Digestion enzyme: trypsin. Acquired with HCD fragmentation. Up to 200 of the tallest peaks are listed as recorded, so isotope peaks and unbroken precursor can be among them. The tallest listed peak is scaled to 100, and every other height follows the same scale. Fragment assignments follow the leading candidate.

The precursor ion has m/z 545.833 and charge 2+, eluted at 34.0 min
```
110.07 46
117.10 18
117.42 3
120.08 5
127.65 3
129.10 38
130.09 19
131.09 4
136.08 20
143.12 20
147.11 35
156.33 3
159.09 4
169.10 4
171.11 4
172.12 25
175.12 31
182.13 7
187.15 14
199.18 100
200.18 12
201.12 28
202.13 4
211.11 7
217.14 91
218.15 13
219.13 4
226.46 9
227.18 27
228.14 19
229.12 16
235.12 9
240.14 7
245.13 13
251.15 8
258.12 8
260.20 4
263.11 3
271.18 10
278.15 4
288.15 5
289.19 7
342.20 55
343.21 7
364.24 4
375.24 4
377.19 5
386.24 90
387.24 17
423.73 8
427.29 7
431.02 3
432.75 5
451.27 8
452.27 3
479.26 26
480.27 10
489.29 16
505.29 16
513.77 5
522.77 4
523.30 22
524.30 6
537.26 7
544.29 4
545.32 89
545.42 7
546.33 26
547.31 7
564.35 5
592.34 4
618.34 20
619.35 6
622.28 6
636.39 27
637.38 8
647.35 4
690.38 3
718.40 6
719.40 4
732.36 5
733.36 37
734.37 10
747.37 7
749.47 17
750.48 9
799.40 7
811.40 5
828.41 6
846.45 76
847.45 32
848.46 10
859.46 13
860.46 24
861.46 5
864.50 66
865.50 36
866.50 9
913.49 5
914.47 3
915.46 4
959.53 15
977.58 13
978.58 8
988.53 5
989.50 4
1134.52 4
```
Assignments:
ion	m/z
y1+ +K	147.11
y2+ +A	218.15
y3+ +A	289.19
y4+ +P	386.24
y5+ +H	523.30
y6+ +I	636.39
y7+ +I	749.47
y7++	375.24
y8+ +D	864.50
y8++	432.75
y9+ +L	977.58
y9++	489.29
b2+ +LL	227.18
b3+ +D	342.20
y1-H2O+	129.10
y1-NH3+	130.09
y2-NH3+	201.12
y3-H2O+	271.18
a2+	199.18
int. PA	169.10
int. LD	229.12
int. HP	235.12
int. IH	251.15
int. IIH	364.24
int. HPAA	377.19
int. DIIH	479.26
immonium H	110.07
y1-NH3+ isotope	131.09
a2+ isotope	200.18
y2-NH3+ isotope	202.13
b3+ isotope	343.21
y4+ isotope	387.24
y5+ isotope	524.30
y8+ isotope	865.50
y8+ 2nd isotope	866.50
y9+ isotope	978.58
Candidate sequences: {"LLDIIHPAAK": 0.99}
PTMs: none; Formula: C51H87N13O13; Cleavages seen: 9 of 9; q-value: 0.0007; Stretches of unproven order: none